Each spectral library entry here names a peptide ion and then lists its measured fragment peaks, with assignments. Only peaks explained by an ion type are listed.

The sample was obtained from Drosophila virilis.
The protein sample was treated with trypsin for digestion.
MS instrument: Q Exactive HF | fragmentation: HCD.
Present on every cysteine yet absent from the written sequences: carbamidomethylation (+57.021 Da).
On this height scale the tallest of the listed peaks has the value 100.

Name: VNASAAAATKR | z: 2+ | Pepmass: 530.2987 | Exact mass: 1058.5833
mz, Rel. Int. %, Ion
158.093, 12, y(1)-NH3
175.119, 13, y(1)
186.089, 8, internal NA
186.124, 10, a(2)
197.093, 21, b(2)-NH3
214.119, 100, b(2)
285.157, 32, b(3)
344.711, 7, y(7)++
354.176, 10, b(4)-H2O
372.185, 7, b(4)
388.224, 6, y(8)++
404.266, 7, y(3)
423.746, 9, y(9)++
475.297, 24, y(4)
480.767, 26, y(10)++
546.339, 42, y(5)
617.371, 58, y(6)
688.411, 56, y(7)
775.443, 89, y(8)
846.478, 83, y(9)
960.510, 8, y(10)
P(correct): 0.99